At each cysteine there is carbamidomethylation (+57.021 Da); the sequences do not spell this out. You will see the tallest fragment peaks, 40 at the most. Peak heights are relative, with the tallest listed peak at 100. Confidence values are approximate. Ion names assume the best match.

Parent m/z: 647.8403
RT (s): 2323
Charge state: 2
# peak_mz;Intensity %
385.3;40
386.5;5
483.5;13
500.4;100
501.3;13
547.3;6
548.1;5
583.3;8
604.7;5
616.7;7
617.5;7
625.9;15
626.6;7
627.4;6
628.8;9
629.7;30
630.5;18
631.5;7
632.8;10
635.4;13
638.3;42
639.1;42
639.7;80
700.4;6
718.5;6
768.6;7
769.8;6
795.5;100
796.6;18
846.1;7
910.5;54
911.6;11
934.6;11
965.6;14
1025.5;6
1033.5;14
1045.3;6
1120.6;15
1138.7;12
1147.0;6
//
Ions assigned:
385.3 → b3
386.5 → b3 isotope
500.4 → b4
501.3 → b4 isotope
639.1 → precursor-H2O^2
700.4 → b6
795.5 → y7
796.6 → y7 isotope
910.5 → y8
911.6 → y8 isotope
934.6 → b8
1025.5 → y9
1033.5 → b9
1120.6 → b10
1138.7 → y10
Assignment: RIDDVTSFVSR
Probability correct: 99%
Close rivals: none
Formula: C55H91N17O19 | Calculated monoisotopic mass: 1293.6677 Da | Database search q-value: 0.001 | Order taken from the database: V5-T6, S7-F8

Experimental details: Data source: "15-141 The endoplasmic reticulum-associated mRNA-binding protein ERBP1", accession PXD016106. Species of origin: Trypanosoma brucei. Experimental condition: material: bloodstream-form cells, affinity-purified protein complexes; extract: tandem affinity purification eluate. The protease used was trypsin. Fragment spectra were generated by CID and measured on LTQ Orbitrap. The fragment scans are low resolution (about ±0.5 m/z).